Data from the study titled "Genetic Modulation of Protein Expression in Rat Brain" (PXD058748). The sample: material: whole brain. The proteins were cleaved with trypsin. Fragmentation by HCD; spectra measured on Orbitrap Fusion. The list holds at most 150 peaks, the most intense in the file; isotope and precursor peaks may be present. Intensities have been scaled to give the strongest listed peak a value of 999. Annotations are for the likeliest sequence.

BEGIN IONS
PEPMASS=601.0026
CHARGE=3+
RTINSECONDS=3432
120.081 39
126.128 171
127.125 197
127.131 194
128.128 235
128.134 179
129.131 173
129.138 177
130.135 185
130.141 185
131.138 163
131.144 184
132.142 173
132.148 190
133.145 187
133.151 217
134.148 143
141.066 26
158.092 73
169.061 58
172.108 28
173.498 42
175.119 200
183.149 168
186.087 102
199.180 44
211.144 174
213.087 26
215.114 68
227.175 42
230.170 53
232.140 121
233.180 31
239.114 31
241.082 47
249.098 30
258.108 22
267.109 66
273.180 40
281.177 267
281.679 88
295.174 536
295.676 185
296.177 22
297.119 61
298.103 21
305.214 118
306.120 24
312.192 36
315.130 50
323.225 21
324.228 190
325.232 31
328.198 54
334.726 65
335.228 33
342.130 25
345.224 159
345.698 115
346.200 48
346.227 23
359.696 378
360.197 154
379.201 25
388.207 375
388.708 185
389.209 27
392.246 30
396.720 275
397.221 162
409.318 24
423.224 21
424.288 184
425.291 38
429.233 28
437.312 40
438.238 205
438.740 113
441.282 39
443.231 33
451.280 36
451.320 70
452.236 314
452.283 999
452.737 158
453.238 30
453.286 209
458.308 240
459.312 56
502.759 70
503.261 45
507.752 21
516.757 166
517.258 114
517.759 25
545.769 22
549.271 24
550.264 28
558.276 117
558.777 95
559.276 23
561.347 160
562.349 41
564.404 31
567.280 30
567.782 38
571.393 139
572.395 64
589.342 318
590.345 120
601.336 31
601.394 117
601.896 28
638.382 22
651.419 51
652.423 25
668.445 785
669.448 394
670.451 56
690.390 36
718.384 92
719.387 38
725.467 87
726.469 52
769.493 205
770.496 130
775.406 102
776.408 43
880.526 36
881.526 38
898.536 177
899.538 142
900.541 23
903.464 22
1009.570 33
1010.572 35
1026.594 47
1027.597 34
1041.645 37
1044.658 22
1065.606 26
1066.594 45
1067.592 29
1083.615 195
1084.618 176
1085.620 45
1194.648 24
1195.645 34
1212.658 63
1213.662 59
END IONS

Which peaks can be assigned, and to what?
m/z 120.081: immonium F
m/z 126.128: reporter
m/z 127.125: reporter
m/z 127.131: reporter
m/z 128.128: reporter
m/z 128.134: reporter
m/z 129.131: reporter
m/z 129.138: reporter
m/z 130.135: reporter
m/z 130.141: reporter
m/z 131.138: reporter
m/z 131.144: reporter
m/z 132.142: reporter
m/z 132.148: reporter
m/z 133.145: reporter
m/z 133.151: reporter
m/z 134.148: reporter
m/z 158.092: y1-NH3
m/z 175.119: y1
m/z 183.149: PL-CO internal
m/z 186.087: GQ internal
m/z 199.180: LL-CO internal
m/z 211.144: PL internal
m/z 215.114: y2-NH3
m/z 227.175: LL internal
m/z 232.140: y2
m/z 239.114: HE-CO internal
m/z 249.098: HE-H2O internal
m/z 258.108: QE internal
m/z 267.109: HE internal
m/z 295.174: b2 2+
m/z 295.676: b2 2+ M+1
m/z 296.177: b2 2+ M+2
m/z 297.119: EGQ-H2O internal
m/z 305.214: tag ion
m/z 312.192: TPL internal
m/z 315.130: EGQ internal
m/z 324.228: PLL internal
m/z 325.232: PLL internal M+1
m/z 328.198: y3-NH3
m/z 334.726: y6 2+
m/z 335.228: y6 2+ M+1
m/z 345.224: y3
m/z 346.227: y3 M+1
m/z 359.696: b3 2+
m/z 360.197: b3 2+ M+1
m/z 379.201: b4-H2O 2+
m/z 388.207: b4 2+
m/z 388.708: b4 2+ M+1
m/z 389.209: b4 2+ M+2
m/z 424.288: a1
m/z 425.291: a1 M+1
m/z 437.312: PLLL internal
m/z 441.282: y4-NH3
m/z 443.231: b5-H2O 2+
m/z 452.236: b5 2+
m/z 452.283: b1
m/z 452.737: b5 2+ M+1
m/z 453.238: b5 2+ M+2
m/z 453.286: b1 M+1
m/z 458.308: y4
m/z 459.312: y4 M+1
m/z 507.752: b6-H2O 2+
m/z 516.757: b6 2+
m/z 517.258: b6 2+ M+1
m/z 517.759: b6 2+ M+2
m/z 558.276: b7-H2O 2+
m/z 558.777: b7-H2O 2+ M+1
m/z 559.276: b7-H2O 2+ M+2
m/z 561.347: a2
m/z 562.349: a2 M+1
m/z 567.280: b7 2+
m/z 567.782: b7 2+ M+1
m/z 571.393: y5
m/z 572.395: y5 M+1
m/z 589.342: b2
m/z 590.345: b2 M+1
m/z 651.419: y6-NH3
m/z 652.423: y6-NH3 M+1
m/z 668.445: y6
m/z 669.448: y6 M+1
m/z 670.451: y6 M+2
m/z 690.390: a3
m/z 718.384: b3
m/z 719.387: b3 M+1
m/z 769.493: y7
m/z 770.496: y7 M+1
m/z 775.406: b4
m/z 776.408: b4 M+1
m/z 880.526: y8-H2O
m/z 881.526: y8-H2O M+1
m/z 898.536: y8
m/z 899.538: y8 M+1
m/z 900.541: y8 M+2
m/z 903.464: b5
m/z 1009.570: y9-NH3
m/z 1010.572: y9-NH3 M+1
m/z 1026.594: y9
m/z 1027.597: y9 M+1
m/z 1065.606: y10-H2O
m/z 1066.594: y10-NH3
m/z 1067.592: y10-NH3 M+1
m/z 1083.615: y10
m/z 1084.618: y10 M+1
m/z 1085.620: y10 M+2
m/z 1194.648: y11-H2O
m/z 1195.645: y11-H2O M+1
m/z 1212.658: y11
m/z 1213.662: y11 M+1

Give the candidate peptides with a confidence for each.
(tmtpro)-FHEGQETPLLLGR [near certain, 99%]

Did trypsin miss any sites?
No missed sites.

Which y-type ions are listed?
y1, y2, y3, y4, y5, y6, y7, y8, y9, y10 and y11.